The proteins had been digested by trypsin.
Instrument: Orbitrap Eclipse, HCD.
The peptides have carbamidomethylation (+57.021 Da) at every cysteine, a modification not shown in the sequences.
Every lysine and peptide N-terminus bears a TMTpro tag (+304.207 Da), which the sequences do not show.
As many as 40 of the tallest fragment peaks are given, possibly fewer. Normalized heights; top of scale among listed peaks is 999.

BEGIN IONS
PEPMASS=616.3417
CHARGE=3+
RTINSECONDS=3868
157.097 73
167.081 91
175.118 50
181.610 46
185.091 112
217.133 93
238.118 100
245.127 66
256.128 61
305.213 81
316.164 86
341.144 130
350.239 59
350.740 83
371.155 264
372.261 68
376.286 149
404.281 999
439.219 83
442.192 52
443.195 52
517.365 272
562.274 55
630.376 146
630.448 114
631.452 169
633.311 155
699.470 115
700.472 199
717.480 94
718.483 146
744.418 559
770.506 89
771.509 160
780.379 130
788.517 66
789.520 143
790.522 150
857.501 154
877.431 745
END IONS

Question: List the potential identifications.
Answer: VPENLLPFAVQCR - 0.99

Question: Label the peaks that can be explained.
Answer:
y1: 175.118
internal PF-CO: 217.133
internal PF: 245.127
tag ion: 305.213
internal PFA: 316.164
internal PEN: 341.144
a1: 376.286
b1: 404.281
y7^2+: 439.219
y4: 562.274
b3: 630.376
y5: 633.311
b4: 744.418
y6: 780.379
b5: 857.501
y7: 877.431